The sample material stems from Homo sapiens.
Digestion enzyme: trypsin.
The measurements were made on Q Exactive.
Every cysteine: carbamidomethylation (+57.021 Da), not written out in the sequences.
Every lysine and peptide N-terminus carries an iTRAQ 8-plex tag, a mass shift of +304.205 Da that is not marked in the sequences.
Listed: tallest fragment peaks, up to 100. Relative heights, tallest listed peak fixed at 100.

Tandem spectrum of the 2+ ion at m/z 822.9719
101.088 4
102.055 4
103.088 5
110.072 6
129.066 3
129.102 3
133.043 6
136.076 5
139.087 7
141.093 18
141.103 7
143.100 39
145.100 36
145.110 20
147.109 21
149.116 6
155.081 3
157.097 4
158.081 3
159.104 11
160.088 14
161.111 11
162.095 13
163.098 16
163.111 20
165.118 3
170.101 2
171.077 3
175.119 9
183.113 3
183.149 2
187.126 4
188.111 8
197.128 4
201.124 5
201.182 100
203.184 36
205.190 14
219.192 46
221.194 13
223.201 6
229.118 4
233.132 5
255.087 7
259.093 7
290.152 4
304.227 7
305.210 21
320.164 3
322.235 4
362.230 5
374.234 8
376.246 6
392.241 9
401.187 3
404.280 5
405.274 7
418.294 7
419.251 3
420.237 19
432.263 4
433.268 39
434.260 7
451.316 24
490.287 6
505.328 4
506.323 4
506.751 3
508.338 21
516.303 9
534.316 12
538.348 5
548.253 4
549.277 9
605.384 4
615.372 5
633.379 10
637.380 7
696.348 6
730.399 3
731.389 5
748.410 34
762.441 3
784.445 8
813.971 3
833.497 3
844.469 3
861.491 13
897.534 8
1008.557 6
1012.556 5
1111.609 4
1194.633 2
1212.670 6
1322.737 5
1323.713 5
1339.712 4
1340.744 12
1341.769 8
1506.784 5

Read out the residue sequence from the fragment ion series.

The precursor appears at m/z 822.9719 with charge 2+; its neutral mass is 1643.929 Da.

From the C-terminus, the y series, with water plus one proton (19.018) as its origin:
y1 451.316: +432.298 = K(+304.21)
y2 508.338: +57.022 = G
y3 637.380: +129.042 = E
y4 784.445: +147.065 = F
y5 897.534: +113.089 = L/I
y6 1012.556: +115.022 = D
y7 1111.609: +99.053 = V
y8 1212.670: +101.061 = T
Delta (MH+ - last y): 432.27 = Q with the terminal +304.21

b ions in order from the N-terminus, measured from a proton (1.007):
b1 433.268: +432.261 = Q with the terminal +304.21
b2 534.316: +101.048 = T
b3 633.379: +99.063 = V
b4 748.410: +115.031 = D
b5 861.491: +113.081 = L/I
b6 1008.557: +147.066 = F
b(n) 1194.633: +186.076 = maybe W, or A + D, or E + G; order not shown
End of the b ladder to MH+ - H2O: 432.29 = K(+304.21)

The matched peptide is QTVDLFEGK, calculated mass 1643.934 Da. The steps do not tell L from I, so the letters chosen there are not shown by the ladders.

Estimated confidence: 0.99
Fragment assignments:
- b1, 433.268
- b4, 748.410
- y1, 451.316
- intact tag, 305.210
- y2, 508.338
- b5, 861.491
- b2, 534.316
- b3, 633.379
- b2-H2O, 516.303
- y5, 897.534
- y4, 784.445
- a1, 405.274
- y3, 637.380
- b6, 1008.557
- y8, 1212.670
- y6, 1012.556
- b3-H2O, 615.372
- b4-NH3, 731.389
- a2, 506.323
- a3, 605.384
- y7, 1111.609
- Imm-E, 102.055
- prec-H2O^2+, 813.971
- b4-H2O, 730.399
- a5, 833.497
- b5-NH3, 844.469
- b8, 1194.633